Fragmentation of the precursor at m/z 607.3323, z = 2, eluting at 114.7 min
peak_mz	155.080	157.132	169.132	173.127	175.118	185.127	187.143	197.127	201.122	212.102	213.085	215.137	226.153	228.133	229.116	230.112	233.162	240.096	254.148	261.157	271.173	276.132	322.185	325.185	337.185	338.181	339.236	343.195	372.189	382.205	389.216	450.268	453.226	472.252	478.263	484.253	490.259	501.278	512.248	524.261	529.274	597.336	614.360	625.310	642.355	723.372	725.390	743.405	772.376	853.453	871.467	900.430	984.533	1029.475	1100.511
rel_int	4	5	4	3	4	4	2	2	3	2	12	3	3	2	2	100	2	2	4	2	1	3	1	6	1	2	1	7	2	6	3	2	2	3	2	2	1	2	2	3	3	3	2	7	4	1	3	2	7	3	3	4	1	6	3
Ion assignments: 230.112: y2 +PN; 343.195: y3 +I; 155.080: b2 +GP; 254.148: b3 +V; 382.205: b4 +Q; 529.274: b5 +F; 642.355: b6 +I; 743.405: b7 +T; 871.467: b8 +Q; 984.533: b9 +I; 212.102: y2-H2O; 213.085: y2-NH3; 325.185: y3-H2O; 512.248: b5-NH3; 725.390: b7-H2O; 853.453: b8-H2O; 226.153: a3; 501.278: a5; 614.360: a6; 169.132: PV-CO internal; 187.143: IT-CO internal; 197.127: PV internal; 215.137: IT internal; 228.133: VQ internal; 233.162: FI-CO internal; 261.157: FI internal; 276.132: QF internal; 389.216: QFI internal; 472.252: PVQF internal; 490.259: QFIT internal
Match: GPVQFITQIPN 99%
Mods: none
Molecular formula: C56H88N14O16
Theoretical neutral mass: 1212.6503 Da
Matched intensity: 73%
Cleavages seen: 8 of 10
Observed mass: 1212.650 Da
Cleavage: one end was not made by the enzyme

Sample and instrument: Proteins were proteolysed with trypsin. Spectra from Q Exactive.